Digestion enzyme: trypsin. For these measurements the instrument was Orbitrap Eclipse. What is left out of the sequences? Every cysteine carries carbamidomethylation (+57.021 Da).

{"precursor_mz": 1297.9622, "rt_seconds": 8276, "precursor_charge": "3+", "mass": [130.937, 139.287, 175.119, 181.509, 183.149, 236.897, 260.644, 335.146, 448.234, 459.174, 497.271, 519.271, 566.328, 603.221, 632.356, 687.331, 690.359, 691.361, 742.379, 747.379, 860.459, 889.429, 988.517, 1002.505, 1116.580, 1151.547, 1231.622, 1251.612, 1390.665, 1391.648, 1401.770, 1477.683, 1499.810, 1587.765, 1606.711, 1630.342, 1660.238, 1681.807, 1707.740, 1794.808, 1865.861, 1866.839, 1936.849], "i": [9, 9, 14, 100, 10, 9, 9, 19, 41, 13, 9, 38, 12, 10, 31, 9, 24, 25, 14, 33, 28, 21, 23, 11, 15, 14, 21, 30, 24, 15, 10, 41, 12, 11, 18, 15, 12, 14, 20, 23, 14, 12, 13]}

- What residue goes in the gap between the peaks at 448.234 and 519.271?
  The separation is 71.037, consistent with alanine (A) at residue mass 71.037.

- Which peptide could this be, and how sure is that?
  #1 VDDEILGFISEATPLGGIQAASTESCNQQLDLALCR, probability 99%

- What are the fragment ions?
  - y1, 175.119
- y2, 335.146
- y3, 448.234
- b4, 459.174
- y4, 519.271
- internal PLGGIQ, 566.328
- y5, 632.356
- y11-NH3 2+, 687.331
- y6, 747.379
- y7, 860.459
- b8, 889.429
- y8, 988.517
- b9, 1002.505
- y9, 1116.580
- y23 2+, 1251.612
- b13, 1390.665
- y12, 1477.683
- y13, 1606.711
- y15, 1794.808
- y16, 1865.861
- y17, 1936.849